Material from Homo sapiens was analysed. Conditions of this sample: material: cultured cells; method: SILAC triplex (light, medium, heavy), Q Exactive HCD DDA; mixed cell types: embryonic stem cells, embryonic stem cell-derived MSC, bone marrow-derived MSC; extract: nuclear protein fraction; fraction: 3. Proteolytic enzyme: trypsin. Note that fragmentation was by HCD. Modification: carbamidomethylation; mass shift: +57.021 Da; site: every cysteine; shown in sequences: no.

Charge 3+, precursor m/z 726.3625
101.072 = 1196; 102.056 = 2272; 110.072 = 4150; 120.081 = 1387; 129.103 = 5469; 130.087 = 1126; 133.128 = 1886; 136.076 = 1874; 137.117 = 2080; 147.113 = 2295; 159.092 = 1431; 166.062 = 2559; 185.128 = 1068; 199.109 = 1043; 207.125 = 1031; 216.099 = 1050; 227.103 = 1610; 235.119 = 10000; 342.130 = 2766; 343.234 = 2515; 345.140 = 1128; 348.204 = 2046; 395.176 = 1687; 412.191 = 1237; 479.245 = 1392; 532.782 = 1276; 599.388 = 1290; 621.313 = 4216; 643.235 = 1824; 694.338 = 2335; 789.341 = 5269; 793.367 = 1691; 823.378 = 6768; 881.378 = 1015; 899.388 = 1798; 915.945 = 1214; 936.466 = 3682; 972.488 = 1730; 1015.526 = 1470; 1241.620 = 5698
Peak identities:
- 147.113: y1 +K
- 343.234: y3 +PV
- 599.388: y5 +KQ
- 1015.526: y8 +DWD
- 1241.620: y10 +PE
- 621.313: y10++
- 235.119: b2 +PH
- 348.204: b3 +L
- 479.245: b4 +M
- 694.338: b6 +SQ
- 823.378: b7 +E
- 412.191: b7++
- 936.466: b8 +L
- 129.103: y1-H2O
- 130.087: y1-NH3
- 207.125: a2
- 199.109: int. PE-CO
- 216.099: int. SQ
- 227.103: int. PE
- 342.130: int. PED
- 345.140: int. SQE
- 643.235: int. PEDWD
- 101.072: Q immonium
- 102.056: E immonium
- 110.072: H immonium
- 159.092: W immonium
Proposed peptides:
  PHLMSQELPEDWDKQPVK | 0.99
Modifications: none
Formula: C97H149N25O30S
Theoretical neutral mass: 2176.0623 Da
Precursor error: +1.6 ppm
Matched intensity: 73%
Backbone bonds with an ion: 10 of 17
Species: Homo sapiens
Observed mass: 2176.066 Da